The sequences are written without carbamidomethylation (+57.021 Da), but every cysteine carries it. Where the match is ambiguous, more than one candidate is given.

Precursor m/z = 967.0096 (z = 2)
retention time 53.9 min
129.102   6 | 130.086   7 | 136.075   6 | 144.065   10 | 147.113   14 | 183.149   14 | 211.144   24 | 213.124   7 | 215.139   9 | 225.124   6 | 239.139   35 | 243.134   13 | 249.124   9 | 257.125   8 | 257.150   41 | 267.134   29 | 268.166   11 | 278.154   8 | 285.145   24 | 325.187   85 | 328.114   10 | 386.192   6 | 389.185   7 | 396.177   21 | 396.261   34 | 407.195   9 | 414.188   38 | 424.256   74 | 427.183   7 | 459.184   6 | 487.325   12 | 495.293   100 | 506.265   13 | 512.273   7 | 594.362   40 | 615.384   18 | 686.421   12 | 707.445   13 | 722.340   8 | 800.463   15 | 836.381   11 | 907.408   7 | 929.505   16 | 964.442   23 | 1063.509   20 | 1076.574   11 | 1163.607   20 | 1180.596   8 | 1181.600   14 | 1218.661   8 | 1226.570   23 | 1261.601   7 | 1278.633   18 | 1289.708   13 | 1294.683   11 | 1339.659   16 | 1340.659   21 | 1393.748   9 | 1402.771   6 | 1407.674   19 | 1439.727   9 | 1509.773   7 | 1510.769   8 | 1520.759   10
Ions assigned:
ion	m/z
y_1 +K	147.113
y_2 +M	278.154
y_3 +E	407.195
y_4 +V	506.265
y_6 +SE	722.340
y_7 +N	836.381
y_9 +GA	964.442
y_10 +V	1063.509
y_11 +Y	1226.570
y_12 +L	1339.659
y_14 +AV	1509.773
b_2 +[+26.0157]-LA	211.144
b_3 +G	268.166
b_4 +G	325.187
b_5 +V	424.256
b_6 +A	495.293
b_7 +V	594.362
b_8 +L	707.445
y_1-H2O	129.102
y_1-NH3	130.086
y_3-H2O	389.185
a_2	183.149
a_5	396.261
imm. Y	136.075
y_12 iso1	1340.659
y_14 iso1	1510.769
Call: [+26.0157]-LAGGVAVLYVGANSEVEMK
Est. probability: 90%
Other candidates: nothing close
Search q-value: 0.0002; Order not shown by the fragments: L1-A2, G11-A12, S14-E15

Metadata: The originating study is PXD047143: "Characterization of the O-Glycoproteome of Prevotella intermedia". Material from Prevotella intermedia ATCC 25611 = DSM 20706 was analysed. Conditions of this sample: strain: ATCC 25611. The sample was digested using trypsin. Instrument = Orbitrap Fusion Lumos.